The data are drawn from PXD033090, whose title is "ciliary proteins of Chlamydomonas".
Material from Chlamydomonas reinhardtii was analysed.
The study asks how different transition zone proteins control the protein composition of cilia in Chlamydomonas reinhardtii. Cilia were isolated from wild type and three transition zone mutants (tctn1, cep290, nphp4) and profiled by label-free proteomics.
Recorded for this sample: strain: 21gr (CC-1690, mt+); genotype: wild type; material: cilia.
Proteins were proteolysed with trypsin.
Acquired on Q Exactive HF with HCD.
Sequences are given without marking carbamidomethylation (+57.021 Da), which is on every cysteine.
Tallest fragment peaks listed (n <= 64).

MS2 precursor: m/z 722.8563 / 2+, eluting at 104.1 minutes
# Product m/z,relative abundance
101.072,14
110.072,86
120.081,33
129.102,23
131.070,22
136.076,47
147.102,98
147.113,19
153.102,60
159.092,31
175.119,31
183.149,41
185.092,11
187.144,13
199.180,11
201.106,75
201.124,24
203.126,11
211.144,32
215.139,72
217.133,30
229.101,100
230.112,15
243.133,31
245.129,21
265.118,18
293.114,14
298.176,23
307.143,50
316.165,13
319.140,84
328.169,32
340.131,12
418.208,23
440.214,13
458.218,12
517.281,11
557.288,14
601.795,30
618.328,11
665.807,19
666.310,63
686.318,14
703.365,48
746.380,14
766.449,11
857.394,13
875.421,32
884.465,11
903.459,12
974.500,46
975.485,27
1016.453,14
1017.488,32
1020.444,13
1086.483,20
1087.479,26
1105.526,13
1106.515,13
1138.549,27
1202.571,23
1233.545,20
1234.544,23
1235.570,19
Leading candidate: LEPMVEQTVVHY [90%]
Modifications: none | Monoisotopic mass: 1443.7068 Da | Matched intensity: 35% | Bond coverage: 10 of 11 | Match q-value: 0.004 | Observed mass: 1443.698 Da | Peptide ends: one end was not made by the enzyme | Stretches of unproven order: H11-Y12
Ion assignments: 110.072 = imm(H), 319.140 = y_2, 215.139 = a_2, 666.310 = y_11(2+), 136.076 = imm(Y), 974.500 = y_8, 328.169 = internal PMV, 875.421 = y_7, 243.133 = b_2, 601.795 = y_10(2+), 418.208 = y_3, 1202.571 = y_10, 686.318 = internal PMVEQT, 746.380 = y_6, 101.072 = imm(Q), 1105.526 = y_9, 618.328 = y_5, 517.281 = y_4